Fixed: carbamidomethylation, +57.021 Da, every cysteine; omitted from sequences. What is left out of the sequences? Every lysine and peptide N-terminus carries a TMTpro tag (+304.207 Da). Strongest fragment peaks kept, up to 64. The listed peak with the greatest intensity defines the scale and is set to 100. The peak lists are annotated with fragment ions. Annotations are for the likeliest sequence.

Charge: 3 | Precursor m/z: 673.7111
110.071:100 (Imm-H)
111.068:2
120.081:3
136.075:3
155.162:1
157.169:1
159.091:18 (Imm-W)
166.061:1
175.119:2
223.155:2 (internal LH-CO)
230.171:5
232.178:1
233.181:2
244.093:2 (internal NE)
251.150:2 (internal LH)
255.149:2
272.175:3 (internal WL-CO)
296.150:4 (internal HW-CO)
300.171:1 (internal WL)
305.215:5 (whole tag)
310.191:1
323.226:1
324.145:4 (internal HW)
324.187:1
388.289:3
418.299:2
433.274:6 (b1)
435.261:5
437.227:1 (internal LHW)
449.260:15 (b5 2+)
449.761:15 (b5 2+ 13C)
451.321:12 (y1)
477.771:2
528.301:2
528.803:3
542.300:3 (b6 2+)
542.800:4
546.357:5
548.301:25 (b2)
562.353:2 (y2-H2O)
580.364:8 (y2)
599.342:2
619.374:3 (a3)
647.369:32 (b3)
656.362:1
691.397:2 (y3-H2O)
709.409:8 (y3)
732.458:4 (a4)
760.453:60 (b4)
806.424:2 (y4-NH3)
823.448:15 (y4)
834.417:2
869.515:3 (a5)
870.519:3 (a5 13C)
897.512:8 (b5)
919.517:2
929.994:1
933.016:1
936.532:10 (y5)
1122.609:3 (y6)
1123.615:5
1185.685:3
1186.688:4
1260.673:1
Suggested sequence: QDVLHWLNEEK
Posterior probability: 99%
Modifications: only the fixed ones | Molecular formula: C79[13C]14H145N19[15N]4O26 | Calculated mass: 2018.1082 Da | Precursor error: +1.6 ppm | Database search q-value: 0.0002 | From protein: Serine/threonine-protein phosphatase 6 regulatory subunit 2 (PPP6R2, O75170) | Residues: 180-190 | Organism: Homo sapiens | Precursor neutral mass: 2018.111 Da

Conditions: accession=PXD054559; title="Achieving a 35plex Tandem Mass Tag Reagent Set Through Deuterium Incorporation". Organism: Homo sapiens. Sample conditions: material: cells. Digestion enzyme: trypsin. Fragmentation was carried out by HCD.